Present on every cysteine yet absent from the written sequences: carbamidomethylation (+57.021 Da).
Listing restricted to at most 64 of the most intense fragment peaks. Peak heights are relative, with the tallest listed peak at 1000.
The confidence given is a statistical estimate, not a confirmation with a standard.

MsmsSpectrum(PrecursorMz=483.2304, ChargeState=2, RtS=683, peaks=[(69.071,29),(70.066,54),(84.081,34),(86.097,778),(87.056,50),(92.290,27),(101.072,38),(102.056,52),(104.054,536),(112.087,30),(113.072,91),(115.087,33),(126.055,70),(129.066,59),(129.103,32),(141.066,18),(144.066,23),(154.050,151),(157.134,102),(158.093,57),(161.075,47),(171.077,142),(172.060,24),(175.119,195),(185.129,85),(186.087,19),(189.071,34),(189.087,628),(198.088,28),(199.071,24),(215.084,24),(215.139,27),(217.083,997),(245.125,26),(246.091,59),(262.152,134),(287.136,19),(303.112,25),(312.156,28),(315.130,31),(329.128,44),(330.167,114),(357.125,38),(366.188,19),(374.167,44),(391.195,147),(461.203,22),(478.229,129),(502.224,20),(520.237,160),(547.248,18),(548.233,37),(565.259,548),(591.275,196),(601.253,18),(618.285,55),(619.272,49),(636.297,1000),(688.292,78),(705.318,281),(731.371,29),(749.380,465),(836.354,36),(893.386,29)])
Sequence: SEIASSSER [very high, 99%]
Formula: C37H64N12O18
Precursor mass error: +0.1 ppm
Cleavages seen: 6 of 8
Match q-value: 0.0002
Source protein: PCI domain-containing protein (FUG_LOCUS562620, A0A2H3GPT9)
Residues: 188-196
Species: Gibberella zeae
Neutral mass: 964.446 Da
Ions assigned: [(86.097, "immonium L/I"), (102.056, "immonium E"), (112.087, "immonium R-NH3"), (157.134, "IA-CO internal"), (158.093, "y1-NH3+"), (175.119, "y1+"), (185.129, "IA internal"), (189.087, "a2+"), (199.071, "b2-H2O+"), (217.083, "b2+"), (287.136, "y2-NH3+"), (312.156, "b3-H2O+"), (330.167, "b3+"), (366.188, "y7-H2O++"), (374.167, "y3-NH3+"), (391.195, "y3+"), (461.203, "y4-NH3+"), (478.229, "y4+"), (547.248, "y5-H2O+"), (548.233, "y5-NH3+"), (565.259, "y5+"), (618.285, "y6-H2O+"), (619.272, "y6-NH3+"), (636.297, "y6+"), (731.371, "y7-H2O+"), (749.380, "y7+")]
Likely also present: AGMNAEESR (2+, m/z 482.71): b2+ 129.066, y2+ 262.152, y4+ 520.237, y5+ 591.275, y6+ 705.318, y7+ 836.354, y8+ 893.386

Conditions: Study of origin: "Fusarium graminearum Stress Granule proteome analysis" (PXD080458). The material is from Fusarium graminearum. The sample: extract: stress granule-enriched fraction. Protease for the digest: trypsin. Spectrometer: Q Exactive.